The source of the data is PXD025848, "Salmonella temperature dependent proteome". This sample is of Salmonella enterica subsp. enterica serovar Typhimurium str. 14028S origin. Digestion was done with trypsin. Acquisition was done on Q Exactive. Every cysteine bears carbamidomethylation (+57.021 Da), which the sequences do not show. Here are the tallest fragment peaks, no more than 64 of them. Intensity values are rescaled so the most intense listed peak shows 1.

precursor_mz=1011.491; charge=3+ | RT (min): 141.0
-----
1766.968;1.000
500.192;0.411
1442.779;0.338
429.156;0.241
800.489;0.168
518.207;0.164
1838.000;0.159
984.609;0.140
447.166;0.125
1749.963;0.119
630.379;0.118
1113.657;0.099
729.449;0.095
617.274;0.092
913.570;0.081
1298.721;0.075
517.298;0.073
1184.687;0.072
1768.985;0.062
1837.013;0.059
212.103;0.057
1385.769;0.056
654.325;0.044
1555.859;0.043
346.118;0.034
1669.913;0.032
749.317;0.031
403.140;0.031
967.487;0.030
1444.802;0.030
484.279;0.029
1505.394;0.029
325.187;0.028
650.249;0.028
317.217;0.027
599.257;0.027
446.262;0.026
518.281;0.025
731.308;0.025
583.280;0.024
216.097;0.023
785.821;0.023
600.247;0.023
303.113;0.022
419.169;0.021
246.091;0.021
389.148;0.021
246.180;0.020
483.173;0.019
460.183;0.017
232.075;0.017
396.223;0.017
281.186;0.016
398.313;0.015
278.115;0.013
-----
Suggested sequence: (+43.01)-GMNTAVGDEGGYAPNLGSNAEALAVIAEAVK - 85% or none of these - 15%
Chemical formula: C128H206N36O47S
Calculated mass: 3031.4557 Da
Share of listed intensity explained: 85%
Cleavages seen: 23 of 30
Observed mass: 3031.451 Da
Residues whose order the peaks leave open: G1-M2, G7-Y12, V30-K31
Fragment matches:
m/z 212.103: internal PN
m/z 216.097: internal NT
m/z 232.075: b2
m/z 246.091: internal MN
m/z 246.180: y2
m/z 278.115: internal GGY
m/z 317.217: y3
m/z 325.187: internal PNL
m/z 346.118: b3
m/z 396.223: internal APNL
m/z 419.169: a4
m/z 429.156: b4-H2O
m/z 446.262: y4
m/z 447.166: b4
m/z 500.192: b5-H2O
m/z 517.298: y5
m/z 518.207: b5
m/z 583.280: internal PNLGSN
m/z 599.257: b6-H2O
m/z 600.247: b6-NH3
m/z 617.274: b6
m/z 630.379: y6
m/z 729.449: y7
m/z 800.489: y8
m/z 913.570: y9
m/z 984.609: y10
m/z 1113.657: y11
m/z 1184.687: y12
m/z 1298.721: y13
m/z 1385.769: y14
m/z 1442.779: y15
m/z 1555.859: y16
m/z 1669.913: y17
m/z 1766.968: y18
m/z 1838.000: y19